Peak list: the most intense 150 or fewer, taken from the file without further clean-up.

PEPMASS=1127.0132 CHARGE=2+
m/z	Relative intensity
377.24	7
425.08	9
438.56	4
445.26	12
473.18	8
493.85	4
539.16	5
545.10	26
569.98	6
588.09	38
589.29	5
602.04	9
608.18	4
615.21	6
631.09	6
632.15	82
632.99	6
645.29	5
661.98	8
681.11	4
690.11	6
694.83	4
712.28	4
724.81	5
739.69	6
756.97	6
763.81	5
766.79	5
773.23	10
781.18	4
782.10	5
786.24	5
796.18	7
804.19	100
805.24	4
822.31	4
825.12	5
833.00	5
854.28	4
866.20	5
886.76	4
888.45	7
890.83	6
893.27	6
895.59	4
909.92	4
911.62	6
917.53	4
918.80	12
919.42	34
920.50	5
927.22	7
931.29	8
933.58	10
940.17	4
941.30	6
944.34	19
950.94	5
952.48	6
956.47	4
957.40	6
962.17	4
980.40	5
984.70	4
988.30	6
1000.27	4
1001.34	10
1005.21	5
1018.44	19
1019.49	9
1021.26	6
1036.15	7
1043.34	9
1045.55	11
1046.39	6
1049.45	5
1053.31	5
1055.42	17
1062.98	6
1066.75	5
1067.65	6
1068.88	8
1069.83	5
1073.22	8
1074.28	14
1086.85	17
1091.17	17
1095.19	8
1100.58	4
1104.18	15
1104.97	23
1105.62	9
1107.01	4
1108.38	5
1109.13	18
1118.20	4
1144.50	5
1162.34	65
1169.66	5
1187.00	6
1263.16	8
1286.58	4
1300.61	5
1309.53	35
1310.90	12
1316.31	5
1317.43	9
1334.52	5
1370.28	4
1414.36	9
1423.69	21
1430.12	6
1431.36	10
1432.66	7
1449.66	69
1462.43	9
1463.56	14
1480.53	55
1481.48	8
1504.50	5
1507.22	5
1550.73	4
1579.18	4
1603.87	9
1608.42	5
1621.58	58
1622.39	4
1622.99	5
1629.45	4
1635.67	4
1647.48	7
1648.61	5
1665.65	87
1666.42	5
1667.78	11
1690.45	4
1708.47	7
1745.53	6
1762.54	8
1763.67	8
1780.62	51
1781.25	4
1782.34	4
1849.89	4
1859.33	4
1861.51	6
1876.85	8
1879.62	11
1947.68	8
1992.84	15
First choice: YPLVDGQGNFGSVDGDSPAAMR [confident, 99%]
Monoisotopic mass: 2252.0168 Da
Intensity explained: 61%
Bonds covered: 18 of 21
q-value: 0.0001
Observed mass: 2252.012 Da
Order not shown by the fragments: G15-D16, P18-A19, M21-R22
Matched peaks: 377.24 y3, 545.10 y5, 632.15 y6, 804.19 y8, 919.42 y9, 1018.44 y10, 1105.62 y11, 1162.34 y12, 1309.53 y13, 1423.69 y14, 1480.53 y15, 1665.65 y17, 1780.62 y18, 1879.62 y19, 1992.84 y20, 1045.55 y21++, 473.18 b4, 588.09 b5, 645.29 b6, 773.23 b7, 944.34 b9, 1091.17 b10, 1334.52 b13, 1449.66 b14, 1621.58 b16, 1876.85 b19, 1947.68 b20, 615.21 y6-NH3, 786.24 y8-H2O, 1001.34 y10-NH3, 1144.50 y12-H2O, 1462.43 y15-H2O, 1463.56 y15-NH3, 1762.54 y18-H2O, 931.29 y19-H2O++, 927.22 b9-NH3, 1074.28 b10-NH3, 1317.43 b13-NH3, 1431.36 b14-H2O, 445.26 a4, 632.99 y6 13C, 805.24 y8 13C, 920.50 y9 13C, 1019.49 y10 13C, 1481.48 y15 13C, 1622.39 b16 13C

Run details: Digestion enzyme: trypsin. Setup: Orbitrap Fusion Lumos, CID. Expect fragment mass errors of up to 0.5 m/z.